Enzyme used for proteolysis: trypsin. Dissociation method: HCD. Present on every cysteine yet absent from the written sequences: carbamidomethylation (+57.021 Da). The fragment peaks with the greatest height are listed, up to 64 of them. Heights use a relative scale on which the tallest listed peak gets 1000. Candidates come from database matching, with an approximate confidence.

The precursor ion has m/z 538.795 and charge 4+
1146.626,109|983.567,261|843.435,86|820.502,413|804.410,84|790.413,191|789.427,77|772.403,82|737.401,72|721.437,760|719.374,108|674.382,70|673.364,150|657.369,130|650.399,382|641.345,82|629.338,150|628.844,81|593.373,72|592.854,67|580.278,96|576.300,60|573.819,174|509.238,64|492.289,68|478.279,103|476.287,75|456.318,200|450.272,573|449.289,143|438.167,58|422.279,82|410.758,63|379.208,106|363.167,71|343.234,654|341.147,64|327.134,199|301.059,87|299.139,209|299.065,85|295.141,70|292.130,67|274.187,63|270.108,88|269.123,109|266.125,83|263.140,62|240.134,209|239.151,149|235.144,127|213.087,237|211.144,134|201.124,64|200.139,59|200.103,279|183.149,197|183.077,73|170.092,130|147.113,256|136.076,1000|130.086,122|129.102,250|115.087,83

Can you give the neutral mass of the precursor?
Result 2151.151 Da; calc: (m/z − 1.00728) × 4.

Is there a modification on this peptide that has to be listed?
None.

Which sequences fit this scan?
#1 QKPLPDGAAQYYVAGHLPVK: 0.99

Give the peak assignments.
y1-H2O: 129.10
y1-NH3: 130.09
immonium Y: 136.08
y1: 147.11
PL-CO internal: 183.15
AQ internal: 200.10
PL internal: 211.14
PD internal: 213.09
YV-CO internal: 235.14
b2-H2O: 239.15
b2-NH3: 240.13
YV internal: 263.14
AGH internal: 266.13
PDG internal: 270.11
QY internal: 292.13
YY-CO internal: 299.14
YY internal: 327.13
PDGA internal: 341.15
y3: 343.23
AQY internal: 363.17
AGHL internal: 379.21
y8^2+: 410.76
b4-H2O: 449.29
b4-NH3: 450.27
y4: 456.32
y9^2+: 492.29
y10^2+: 573.82
b11-H2O^2+: 576.30
y5: 593.37
y11-NH3^2+: 629.34
y6: 650.40
y12^2+: 673.36
b7-NH3: 719.37
y7: 721.44
y14^2+: 737.40
b8-H2O: 789.43
b8-NH3: 790.41
y8: 820.50
y16^2+: 843.44
y9: 983.57
y10: 1146.63

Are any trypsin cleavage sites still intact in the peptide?
None.

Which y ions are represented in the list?
y1, y3, y4, y5, y6, y7, y8, y9, y10, y12, y14 and y16.